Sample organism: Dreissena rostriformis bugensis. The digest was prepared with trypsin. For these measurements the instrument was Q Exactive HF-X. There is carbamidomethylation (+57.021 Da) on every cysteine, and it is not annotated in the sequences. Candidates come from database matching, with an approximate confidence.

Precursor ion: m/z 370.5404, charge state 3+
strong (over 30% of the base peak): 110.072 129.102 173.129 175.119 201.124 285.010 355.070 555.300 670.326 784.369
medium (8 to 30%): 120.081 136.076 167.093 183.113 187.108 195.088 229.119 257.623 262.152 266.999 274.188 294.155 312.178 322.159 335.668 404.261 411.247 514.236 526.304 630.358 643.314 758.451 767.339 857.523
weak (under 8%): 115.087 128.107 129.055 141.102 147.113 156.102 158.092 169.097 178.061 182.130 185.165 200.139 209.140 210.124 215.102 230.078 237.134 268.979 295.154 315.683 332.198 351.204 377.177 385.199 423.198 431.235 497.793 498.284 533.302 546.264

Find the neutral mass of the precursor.
Neutral mass = 3 × (m/z − 1.00728) = 1108.599 Da.

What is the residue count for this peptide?
10 residues.

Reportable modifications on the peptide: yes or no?
Nope.

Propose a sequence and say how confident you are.
* QVIVGVHDSR (confident, 99%)

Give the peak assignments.
* 175.119 = y1
* 262.152 = y2
* 377.177 = y3
* 514.236 = y4
* 257.623 = y4^2+
* 670.326 = y6
* 335.668 = y6^2+
* 385.199 = y7^2+
* 158.092 = y1-NH3
* 210.124 = b2-H2O
* 200.139 = a2
* 110.072 = immonium H

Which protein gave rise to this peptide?
Cytidyltransferase-like domain-containing protein (DPMN_171457, A0A9D4E176, Dreissena polymorpha), residues 430 to 439.